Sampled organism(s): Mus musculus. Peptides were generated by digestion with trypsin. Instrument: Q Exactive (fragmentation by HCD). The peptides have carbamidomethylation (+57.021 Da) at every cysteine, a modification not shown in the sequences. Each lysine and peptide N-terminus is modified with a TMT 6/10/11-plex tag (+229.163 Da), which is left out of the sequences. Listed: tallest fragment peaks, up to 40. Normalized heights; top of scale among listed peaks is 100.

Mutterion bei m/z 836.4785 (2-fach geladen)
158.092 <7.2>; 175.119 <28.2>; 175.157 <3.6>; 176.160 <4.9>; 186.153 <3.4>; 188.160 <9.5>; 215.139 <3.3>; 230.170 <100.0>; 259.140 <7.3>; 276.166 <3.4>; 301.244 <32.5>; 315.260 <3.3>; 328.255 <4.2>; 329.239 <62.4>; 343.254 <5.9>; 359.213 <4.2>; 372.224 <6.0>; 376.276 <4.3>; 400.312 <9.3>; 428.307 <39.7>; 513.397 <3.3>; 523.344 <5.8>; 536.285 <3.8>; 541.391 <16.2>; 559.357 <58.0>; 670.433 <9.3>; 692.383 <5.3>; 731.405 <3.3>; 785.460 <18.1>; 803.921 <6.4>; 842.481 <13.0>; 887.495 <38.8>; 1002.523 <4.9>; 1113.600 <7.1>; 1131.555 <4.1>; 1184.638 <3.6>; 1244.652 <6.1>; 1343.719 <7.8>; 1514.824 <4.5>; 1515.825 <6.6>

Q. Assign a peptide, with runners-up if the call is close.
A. VVIEDGVGDAVLTR (confident)

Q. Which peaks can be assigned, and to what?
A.
m/z 158.09: y1-NH3+
m/z 175.12: y1+
m/z 215.14: internal-LT
m/z 230.17: tag ion
m/z 259.14: y2-NH3+
m/z 276.17: y2+
m/z 301.24: a1+
m/z 329.24: b1+
m/z 372.22: y3-NH3+
m/z 400.31: a2+
m/z 428.31: b2+
m/z 513.40: a3+
m/z 541.39: b3+
m/z 559.36: y5+
m/z 670.43: b4+
m/z 731.41: y7+
m/z 785.46: b5+
m/z 842.48: b6+
m/z 887.50: y9+
m/z 1002.52: y10+
m/z 1113.60: b9+
m/z 1131.56: y11+
m/z 1184.64: b10+
m/z 1244.65: y12+
m/z 1343.72: y13+

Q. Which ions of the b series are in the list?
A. b1, b2, b3, b4, b5, b6, b9 and b10.

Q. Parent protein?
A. Complement C3 (C3, P01027), residues 292 to 305.

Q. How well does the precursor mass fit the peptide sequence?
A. The computed m/z is 836.4776; the error is therefore +1.1 ppm.

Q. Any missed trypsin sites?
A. No missed sites.